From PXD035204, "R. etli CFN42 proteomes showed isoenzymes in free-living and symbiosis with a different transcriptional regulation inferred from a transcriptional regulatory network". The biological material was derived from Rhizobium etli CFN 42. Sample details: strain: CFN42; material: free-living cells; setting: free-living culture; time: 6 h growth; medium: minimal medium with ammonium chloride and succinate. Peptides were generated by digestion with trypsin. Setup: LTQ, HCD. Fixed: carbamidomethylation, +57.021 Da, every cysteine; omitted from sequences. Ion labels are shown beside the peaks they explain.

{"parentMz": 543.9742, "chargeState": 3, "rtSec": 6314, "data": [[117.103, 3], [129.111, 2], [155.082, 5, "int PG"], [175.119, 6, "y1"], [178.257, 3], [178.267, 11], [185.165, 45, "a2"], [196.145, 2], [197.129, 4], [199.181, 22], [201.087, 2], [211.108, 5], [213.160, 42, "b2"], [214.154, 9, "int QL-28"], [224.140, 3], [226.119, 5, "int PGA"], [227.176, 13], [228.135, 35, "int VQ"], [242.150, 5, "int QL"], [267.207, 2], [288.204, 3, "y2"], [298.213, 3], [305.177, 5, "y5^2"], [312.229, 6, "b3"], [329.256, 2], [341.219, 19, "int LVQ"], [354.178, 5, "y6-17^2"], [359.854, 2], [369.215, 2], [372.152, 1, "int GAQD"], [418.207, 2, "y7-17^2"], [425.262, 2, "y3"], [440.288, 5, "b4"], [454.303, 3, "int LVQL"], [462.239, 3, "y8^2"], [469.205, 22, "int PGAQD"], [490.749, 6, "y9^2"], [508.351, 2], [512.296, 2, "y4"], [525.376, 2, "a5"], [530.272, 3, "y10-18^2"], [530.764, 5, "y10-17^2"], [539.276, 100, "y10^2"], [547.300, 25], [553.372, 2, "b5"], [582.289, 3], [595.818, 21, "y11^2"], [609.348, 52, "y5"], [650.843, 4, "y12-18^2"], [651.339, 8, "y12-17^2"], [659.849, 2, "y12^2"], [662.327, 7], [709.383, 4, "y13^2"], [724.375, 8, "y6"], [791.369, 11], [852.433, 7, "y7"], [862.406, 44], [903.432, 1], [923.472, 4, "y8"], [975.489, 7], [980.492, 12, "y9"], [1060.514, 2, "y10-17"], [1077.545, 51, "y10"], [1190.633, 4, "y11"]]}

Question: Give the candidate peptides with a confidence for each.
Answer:
* VLVQLPGAQDPSHLR (0.99)
Apparently also in the isolation window: LLAEDPFQR [z=2] - 227.18 is b2; 298.21 is b3; 547.30 is y4; 662.33 is y5; 791.37 is y6; 862.41 is y7; 975.49 is y8